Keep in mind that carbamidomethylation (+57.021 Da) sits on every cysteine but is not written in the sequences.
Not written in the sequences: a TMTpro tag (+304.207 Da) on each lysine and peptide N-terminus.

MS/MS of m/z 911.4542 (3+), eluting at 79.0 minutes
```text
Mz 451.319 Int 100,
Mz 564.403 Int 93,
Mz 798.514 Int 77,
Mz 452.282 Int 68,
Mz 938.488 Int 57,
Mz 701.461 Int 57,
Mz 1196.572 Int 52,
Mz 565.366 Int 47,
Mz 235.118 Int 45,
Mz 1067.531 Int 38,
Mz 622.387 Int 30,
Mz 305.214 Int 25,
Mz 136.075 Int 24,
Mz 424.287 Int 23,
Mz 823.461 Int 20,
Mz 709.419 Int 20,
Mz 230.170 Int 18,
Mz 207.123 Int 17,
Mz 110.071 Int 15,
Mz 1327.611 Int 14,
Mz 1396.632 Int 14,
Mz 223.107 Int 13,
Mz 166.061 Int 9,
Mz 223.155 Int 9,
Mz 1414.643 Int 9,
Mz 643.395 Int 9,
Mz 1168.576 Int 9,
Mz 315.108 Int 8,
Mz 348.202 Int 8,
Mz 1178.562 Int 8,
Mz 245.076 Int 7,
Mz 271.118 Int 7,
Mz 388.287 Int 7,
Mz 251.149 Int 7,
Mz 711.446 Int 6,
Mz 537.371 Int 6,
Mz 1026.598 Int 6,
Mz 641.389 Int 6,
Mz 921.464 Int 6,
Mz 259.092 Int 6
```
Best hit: FLGSNDEEMSYENNPHIK (confidence 99%)
Matched intensity: 92%
Taxon: Mus musculus
Neutral mass: 2731.341 Da
Fragment assignments:
```text
Mz 451.319 Int 100 = y1,
Mz 564.403 Int 93 = y2,
Mz 798.514 Int 77 = y4,
Mz 452.282 Int 68 = b1,
Mz 938.488 Int 57 = b6,
Mz 701.461 Int 57 = y3,
Mz 1196.572 Int 52 = b8,
Mz 565.366 Int 47 = b2,
Mz 235.118 Int 45 = PH internal,
Mz 1067.531 Int 38 = b7,
Mz 622.387 Int 30 = b3,
Mz 305.214 Int 25 = whole tag,
Mz 136.075 Int 24 = Imm-Y,
Mz 424.287 Int 23 = a1,
Mz 823.461 Int 20 = b5,
Mz 709.419 Int 20 = b4,
Mz 230.170 Int 18 = unassigned,
Mz 207.123 Int 17 = PH-CO internal,
Mz 110.071 Int 15 = Imm-H,
Mz 1327.611 Int 14 = b9,
Mz 1396.632 Int 14 = b10-H2O,
Mz 223.107 Int 13 = unassigned,
Mz 166.061 Int 9 = unassigned,
Mz 223.155 Int 9 = HI-CO internal,
Mz 1414.643 Int 9 = b10,
Mz 643.395 Int 9 = unassigned,
Mz 1168.576 Int 9 = a8,
Mz 315.108 Int 8 = unassigned,
Mz 348.202 Int 8 = PHI internal,
Mz 1178.562 Int 8 = b8-H2O,
Mz 245.076 Int 7 = DE internal,
Mz 271.118 Int 7 = unassigned,
Mz 388.287 Int 7 = unassigned,
Mz 251.149 Int 7 = HI internal,
Mz 711.446 Int 6 = unassigned,
Mz 537.371 Int 6 = a2,
Mz 1026.598 Int 6 = y6,
Mz 641.389 Int 6 = unassigned,
Mz 921.464 Int 6 = b6-NH3,
Mz 259.092 Int 6 = EE internal
```

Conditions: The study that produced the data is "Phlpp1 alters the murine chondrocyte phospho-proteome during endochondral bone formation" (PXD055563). This sample is of Mus musculus origin. The study asks whether the phosphatases Phlpp1 and Phlpp2 regulate endochondral ossification and how their loss changes chondrocyte signaling. Chondrocytes from wild type, Phlpp1-/-, Phlpp2-/- and Phlpp1/2 double knockout mice were profiled by TMTpro-multiplexed total and phospho-proteomics, alongside transcriptomics. Recorded for this sample: material: chondrocytes; extract: total protein (unenriched); fraction: 01. Enzyme used for proteolysis: trypsin. Mass spectrometer used: Orbitrap Fusion Lumos.